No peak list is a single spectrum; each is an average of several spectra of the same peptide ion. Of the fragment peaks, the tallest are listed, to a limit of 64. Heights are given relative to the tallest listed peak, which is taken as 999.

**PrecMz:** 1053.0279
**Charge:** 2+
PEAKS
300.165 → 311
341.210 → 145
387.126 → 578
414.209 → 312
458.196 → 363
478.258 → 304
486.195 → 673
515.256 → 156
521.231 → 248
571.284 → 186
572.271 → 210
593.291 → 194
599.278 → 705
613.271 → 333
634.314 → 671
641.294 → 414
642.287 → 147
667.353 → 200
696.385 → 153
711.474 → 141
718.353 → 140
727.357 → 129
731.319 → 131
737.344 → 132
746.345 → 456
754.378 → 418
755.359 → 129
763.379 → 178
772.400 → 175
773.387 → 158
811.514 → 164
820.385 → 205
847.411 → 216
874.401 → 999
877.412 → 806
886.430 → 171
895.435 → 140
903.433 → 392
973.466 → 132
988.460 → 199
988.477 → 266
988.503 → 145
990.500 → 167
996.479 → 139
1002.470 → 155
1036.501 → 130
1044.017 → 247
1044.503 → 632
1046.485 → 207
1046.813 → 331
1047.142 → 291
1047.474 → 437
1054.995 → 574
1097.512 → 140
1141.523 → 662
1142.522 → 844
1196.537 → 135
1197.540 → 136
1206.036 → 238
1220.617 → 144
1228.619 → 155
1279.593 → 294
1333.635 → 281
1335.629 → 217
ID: IWNTGSINTQIGWLQDMK - 99%
PTMs: none
Monoisotopic mass: 2104.0412 Da
Cleavages seen: 12 of 17
Ions assigned:
y4 521.23
y5 +L 634.31
y6 +W 820.39
y7 +G 877.41
y8 +I 990.50
y11 +NTQ 1333.64
y16++ 903.43
y17++ +W 996.48
b2 +IW 300.17
b3 +N 414.21
b4 +T 515.26
b5 +G 572.27
b7 +SI 772.40
b8 +N 886.43
b11 +TQI 1228.62
y8-NH3 973.47
b6-H2O 641.29
b6-NH3 642.29
b7-H2O 754.38
b7-NH3 755.36
b10-H2O 1097.51
p-H2O++ 1044.02
p-NH3++ 1044.50

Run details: organism=Zea mays. Fragmentation: CID.